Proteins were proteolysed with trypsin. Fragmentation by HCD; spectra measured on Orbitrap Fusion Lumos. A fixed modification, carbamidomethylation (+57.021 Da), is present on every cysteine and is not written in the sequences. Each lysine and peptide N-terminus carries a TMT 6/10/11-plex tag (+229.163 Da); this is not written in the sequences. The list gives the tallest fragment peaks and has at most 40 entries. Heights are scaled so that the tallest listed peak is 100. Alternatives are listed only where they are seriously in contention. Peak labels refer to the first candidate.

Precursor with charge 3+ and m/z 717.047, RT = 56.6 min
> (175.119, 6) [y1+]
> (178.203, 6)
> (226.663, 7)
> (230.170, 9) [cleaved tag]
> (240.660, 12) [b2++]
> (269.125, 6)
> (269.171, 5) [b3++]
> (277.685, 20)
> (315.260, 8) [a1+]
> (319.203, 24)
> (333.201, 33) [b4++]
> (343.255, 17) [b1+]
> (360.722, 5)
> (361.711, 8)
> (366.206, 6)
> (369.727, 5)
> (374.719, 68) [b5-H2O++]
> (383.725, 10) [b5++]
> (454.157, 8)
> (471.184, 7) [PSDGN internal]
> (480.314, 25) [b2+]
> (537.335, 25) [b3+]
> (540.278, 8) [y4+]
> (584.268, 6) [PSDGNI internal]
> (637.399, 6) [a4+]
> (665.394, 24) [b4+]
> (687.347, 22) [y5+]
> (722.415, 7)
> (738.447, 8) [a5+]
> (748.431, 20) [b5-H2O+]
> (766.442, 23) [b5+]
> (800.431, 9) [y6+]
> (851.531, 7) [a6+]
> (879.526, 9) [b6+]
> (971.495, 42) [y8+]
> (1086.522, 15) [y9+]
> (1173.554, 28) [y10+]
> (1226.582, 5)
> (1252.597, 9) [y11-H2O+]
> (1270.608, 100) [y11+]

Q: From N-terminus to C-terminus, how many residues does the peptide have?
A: Number of residues: 17.

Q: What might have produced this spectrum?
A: IHGQTIPSDGNIFTYTR
Match confidence: 99%